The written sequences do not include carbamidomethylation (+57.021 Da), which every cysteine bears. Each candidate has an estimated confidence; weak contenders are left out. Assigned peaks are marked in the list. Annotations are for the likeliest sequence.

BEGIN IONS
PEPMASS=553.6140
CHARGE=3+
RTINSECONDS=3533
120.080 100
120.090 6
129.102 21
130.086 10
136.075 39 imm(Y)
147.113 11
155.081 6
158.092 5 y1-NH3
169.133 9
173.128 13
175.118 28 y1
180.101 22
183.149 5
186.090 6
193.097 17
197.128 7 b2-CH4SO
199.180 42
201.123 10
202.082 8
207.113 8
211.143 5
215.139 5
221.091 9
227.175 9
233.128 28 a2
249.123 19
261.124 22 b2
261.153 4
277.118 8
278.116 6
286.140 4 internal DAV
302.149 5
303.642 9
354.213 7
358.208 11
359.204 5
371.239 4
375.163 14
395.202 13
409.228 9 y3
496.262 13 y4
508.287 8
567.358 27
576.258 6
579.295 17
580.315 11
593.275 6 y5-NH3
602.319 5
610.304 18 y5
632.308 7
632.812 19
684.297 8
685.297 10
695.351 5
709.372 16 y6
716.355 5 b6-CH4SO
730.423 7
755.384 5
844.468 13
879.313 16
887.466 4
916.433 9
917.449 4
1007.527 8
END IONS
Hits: {"LM(+15.99)LQYDAVVNSPHR": 0.99}
Modified residues: oxidation on M2
Calculated monoisotopic mass: 1657.8246 Da
Mass error: -2.7 ppm
Source protein: Solute carrier family 25 member 32 (SLC25A32, Q9H2D1)
Protein positions: 148-161
Protein's organism: Homo sapiens
Neutral mass: 1657.820 Da
Order taken from the database: L1-M2, L3-V8, P12-H13

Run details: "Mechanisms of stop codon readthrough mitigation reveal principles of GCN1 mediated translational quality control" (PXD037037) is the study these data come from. The study covers Caenorhabditis elegans and Homo sapiens. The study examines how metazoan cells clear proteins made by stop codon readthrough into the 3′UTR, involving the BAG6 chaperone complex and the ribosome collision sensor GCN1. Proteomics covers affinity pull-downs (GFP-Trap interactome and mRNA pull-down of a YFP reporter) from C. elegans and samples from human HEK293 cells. The proteins were cleaved with trypsin. Instrument and fragmentation method: Q Exactive HF, HCD.